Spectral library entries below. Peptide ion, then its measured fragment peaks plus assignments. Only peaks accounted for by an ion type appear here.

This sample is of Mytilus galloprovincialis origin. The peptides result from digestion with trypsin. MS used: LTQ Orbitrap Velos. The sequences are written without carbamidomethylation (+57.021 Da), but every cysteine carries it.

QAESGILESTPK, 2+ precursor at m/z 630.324
129.10 = 86 <y1-H2O> / 143.12 = 49 <internal-GI-CO> / 145.06 = 47 <internal-SG>
147.11 = 140 <y1> / 171.11 = 59 <internal-GI> / 172.11 = 220 <a2>
173.09 = 56 <internal-AE-CO> / 182.09 = 343 <b2-H2O> / 183.07 = 281 <b2-NH3>
199.07 = 176 <internal-ES-H2O> / 200.10 = 151 <b2> / 201.09 = 51 <internal-AE>
215.14 = 78 <internal-LE-CO> / 217.08 = 56 <internal-ES> / 226.15 = 189 <y2-H2O>
243.13 = 146 <internal-LE> / 244.16 = 1000 <y2> / 256.09 = 70 <internal-ESG-H2O>
258.14 = 121 <internal-SGI> / 274.10 = 49 <internal-ESG> / 311.13 = 141 <b3-H2O>
312.12 = 186 <b3-NH3> / 329.14 = 67 <b3> / 345.21 = 137 <y3>
387.18 = 48 <internal-ESGI> / 432.24 = 152 <y4> / 455.18 = 167 <b5-H2O>
456.17 = 60 <b5-NH3> / 561.28 = 148 <y5> / 568.27 = 168 <b6-H2O>
621.32 = 95 <p-H2O^2> / 674.37 = 318 <y6> / 681.35 = 70 <b7-H2O>
787.45 = 56 <y7> / 810.40 = 78 <b8-H2O> / 844.47 = 144 <y8>
931.50 = 161 <y9> / 1060.54 = 80 <y10>
Conf.: high

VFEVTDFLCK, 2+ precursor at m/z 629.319
120.08 = 247 <imm F> / 147.11 = 38 <y1> / 173.13 = 18 <internal-VT-CO>
183.11 = 128 <internal-VT-H2O> / 189.09 = 33 <internal-TD-CO> / 199.07 = 18 <internal-TD-H2O>
201.12 = 174 <internal-VT> / 211.11 = 44 <internal-EV-H2O> / 217.08 = 157 <internal-TD>
219.15 = 1000 <a2> / 229.12 = 61 <internal-EV> / 233.17 = 47 <internal-FL-CO>
235.11 = 78 <internal-DF-CO> / 246.13 = 18 <internal-LC-CO> / 247.15 = 416 <b2>
249.12 = 183 <internal-FE-CO> / 261.16 = 34 <internal-FL> / 263.10 = 64 <internal-DF>
274.12 = 60 <internal-LC> / 277.12 = 247 <internal-FE> / 289.14 = 93 <y2-H2O>
290.12 = 62 <y2-NH3> / 298.14 = 40 <internal-VTD-H2O> / 307.14 = 625 <y2>
316.15 = 68 <internal-VTD> / 364.15 = 175 <internal-TDF> / 376.19 = 172 <b3>
420.23 = 163 <y3> / 463.22 = 37 <internal-VTDF> / 477.24 = 65 <internal-FEVT>
567.30 = 190 <y4> / 576.31 = 21 <b5> / 682.33 = 112 <y5>
783.38 = 220 <y6> / 882.44 = 152 <y7> / 993.48 = 47 <y8-H2O>
1011.48 = 144 <y8> / 1158.55 = 33 <y9>
Conf.: high

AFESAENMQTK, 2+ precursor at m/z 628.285
120.08 = 535 <imm F> / 129.10 = 48 <y1-H2O> / 130.09 = 33 <y1-NH3>
131.08 = 38 <internal-SA-CO> / 147.11 = 76 <y1> / 159.08 = 92 <internal-SA>
173.09 = 76 <internal-AE-CO> / 191.12 = 1000 <a2> / 201.09 = 142 <internal-AE>
212.10 = 78 <internal-QT-H2O> / 218.10 = 40 <internal-NM-CO> / 219.11 = 176 <b2>
226.08 = 146 <internal-EN-H2O> / 230.11 = 25 <internal-QT> / 230.15 = 56 <y2-H2O>
244.09 = 127 <internal-EN> / 246.09 = 64 <internal-NM> / 248.16 = 130 <y2>
249.12 = 87 <internal-FE-CO> / 260.11 = 52 <internal-MQ> / 270.11 = 70 <internal-ESA-H2O>
277.12 = 48 <internal-FE> / 288.12 = 51 <internal-ESA> / 315.13 = 81 <internal-AEN>
358.21 = 60 <y3-H2O> / 359.19 = 175 <y3-NH3> / 374.15 = 21 <internal-NMQ>
376.22 = 33 <y3> / 402.16 = 33 <internal-SAEN> / 507.26 = 42 <y4>
621.30 = 30 <y5> / 750.35 = 38 <y6> / 821.38 = 27 <y7>
908.42 = 68 <y8> / 1037.46 = 28 <y9>
Conf.: high